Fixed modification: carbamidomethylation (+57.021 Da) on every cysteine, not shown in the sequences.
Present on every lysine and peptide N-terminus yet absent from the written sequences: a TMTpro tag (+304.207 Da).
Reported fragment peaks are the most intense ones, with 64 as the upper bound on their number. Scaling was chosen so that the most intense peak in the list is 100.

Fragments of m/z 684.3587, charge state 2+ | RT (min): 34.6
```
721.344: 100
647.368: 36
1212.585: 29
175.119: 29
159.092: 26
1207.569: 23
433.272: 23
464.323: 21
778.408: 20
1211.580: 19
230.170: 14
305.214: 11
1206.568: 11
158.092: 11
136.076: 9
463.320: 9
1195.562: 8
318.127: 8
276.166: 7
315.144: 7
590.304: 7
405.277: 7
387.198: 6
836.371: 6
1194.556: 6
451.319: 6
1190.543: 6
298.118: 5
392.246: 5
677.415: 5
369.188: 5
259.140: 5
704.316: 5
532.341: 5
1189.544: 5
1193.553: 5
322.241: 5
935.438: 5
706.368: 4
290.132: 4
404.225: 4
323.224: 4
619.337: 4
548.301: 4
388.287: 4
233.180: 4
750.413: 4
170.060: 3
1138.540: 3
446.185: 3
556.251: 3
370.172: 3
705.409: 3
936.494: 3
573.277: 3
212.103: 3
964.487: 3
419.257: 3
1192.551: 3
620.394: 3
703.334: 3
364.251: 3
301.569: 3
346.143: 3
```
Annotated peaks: 175.119 = y1 +R; 276.166 = y2 +T; 404.225 = y3 +Q; 590.304 = y4 +W; 721.344 = y5 +M; 836.371 = y6 +D; 935.438 = y7 +V; 433.272 = b1 +Q; 532.341 = b2 +V; 647.368 = b3 +D; 778.408 = b4 +M; 964.487 = b5 +W; 158.092 = y1-17; 259.140 = y2-17; 387.198 = y3-17; 573.277 = y4-17; 703.334 = y5-18; 704.316 = y5-17; 405.277 = a1; 750.413 = a4; 936.494 = a5; 290.132 = int MW-28; 315.144 = int WQ; 318.127 = int MW; 346.143 = int VDM; 446.185 = int MWQ; 159.092 = immonium W; 305.214 = cleaved tag
Plausible peptides:
- QVDMWQTR (confidence 99%)
Molecular formula: C53[13C]7H95N15[15N]2O17S
Precursor mass error: +2.9 ppm
Explained intensity: 58%
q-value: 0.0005
Order not shown by the fragments: none

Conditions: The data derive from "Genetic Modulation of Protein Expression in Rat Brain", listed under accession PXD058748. Source species: Rattus norvegicus. The sample: material: whole brain. Digestion protease: trypsin. Mass spectrometer Orbitrap Fusion, fragmentation HCD.